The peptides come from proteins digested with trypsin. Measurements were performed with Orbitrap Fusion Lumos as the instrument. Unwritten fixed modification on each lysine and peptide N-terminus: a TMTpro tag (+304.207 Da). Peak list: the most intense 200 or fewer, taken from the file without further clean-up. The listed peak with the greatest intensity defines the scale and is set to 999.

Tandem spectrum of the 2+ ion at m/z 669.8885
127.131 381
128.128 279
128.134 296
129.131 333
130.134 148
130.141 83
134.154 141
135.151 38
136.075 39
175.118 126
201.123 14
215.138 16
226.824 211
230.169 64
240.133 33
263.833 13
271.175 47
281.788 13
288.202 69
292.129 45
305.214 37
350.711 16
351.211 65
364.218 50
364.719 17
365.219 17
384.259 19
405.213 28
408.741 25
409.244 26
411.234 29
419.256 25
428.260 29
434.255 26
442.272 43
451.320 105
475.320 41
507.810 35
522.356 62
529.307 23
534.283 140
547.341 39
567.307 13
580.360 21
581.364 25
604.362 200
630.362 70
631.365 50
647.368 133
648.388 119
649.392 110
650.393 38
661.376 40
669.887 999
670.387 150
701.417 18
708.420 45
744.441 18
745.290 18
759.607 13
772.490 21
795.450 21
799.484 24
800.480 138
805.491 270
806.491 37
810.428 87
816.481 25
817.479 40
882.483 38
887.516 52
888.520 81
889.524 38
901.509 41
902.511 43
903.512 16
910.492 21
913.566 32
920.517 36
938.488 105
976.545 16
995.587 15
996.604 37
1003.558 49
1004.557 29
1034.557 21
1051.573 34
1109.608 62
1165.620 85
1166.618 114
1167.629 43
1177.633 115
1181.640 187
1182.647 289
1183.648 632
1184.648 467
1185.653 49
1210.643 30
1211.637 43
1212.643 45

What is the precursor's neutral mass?
1337.762 Da, found by subtracting 1.00728 from the m/z and multiplying the difference by 2.

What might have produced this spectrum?
NDIYQLLR
Probability correct: 0.99
Next best: none in contention

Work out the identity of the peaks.
reporter ion 127.13
reporter ion 128.13
reporter ion 128.13
reporter ion 129.13
reporter ion 130.13
reporter ion 130.14
reporter ion 134.15
reporter ion 135.15
immonium Y 136.08
y1 175.12
y2-NH3 271.18
y2 288.20
cleaved tag 305.21
y3-NH3 384.26
int(IYQ) 405.21
b1 419.26
b2 534.28
b3 647.37
p-NH3^2+ 661.38
p^2+ 669.89
p^2+ iso1 670.39
y6 805.49
y6 iso1 806.49
b4 810.43
y7-H2O 902.51
y7-H2O iso1 903.51
a5 910.49
y7 920.52
b5 938.49
b6 1051.57
Likely also present: GIEPVITLSSGEAK [z=3] - y1 451.32, b2 475.32, y2 522.36, b3 604.36, b4 701.42, y4 708.42, y5 795.45, b5 800.48, y6 882.48, b6 913.57